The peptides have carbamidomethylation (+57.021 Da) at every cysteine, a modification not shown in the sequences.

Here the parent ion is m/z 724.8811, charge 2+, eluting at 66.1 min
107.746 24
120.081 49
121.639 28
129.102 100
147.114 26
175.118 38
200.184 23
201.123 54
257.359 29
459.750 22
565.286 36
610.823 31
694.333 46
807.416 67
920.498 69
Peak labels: 120.081 is Imm-F | 175.118 is y1 | 201.123 is a2 | 565.286 is y4 | 610.823 is y10 2+ | 694.333 is y5 | 807.416 is y6 | 920.498 is y7
Call: EVDGKLLEGFWR (confident, 99%)
Modified residues: none | Species: Aspergillus brasiliensis

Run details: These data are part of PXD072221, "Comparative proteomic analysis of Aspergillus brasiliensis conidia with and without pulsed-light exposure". Sampled organism(s): Aspergillus brasiliensis CBS 101740. Sample conditions: strain: CBS 101740; material: conidia; treatment: untreated control; dose: 0 J/cm2. Digested with trypsin. Tandem mass spectra were obtained on Q Exactive HF.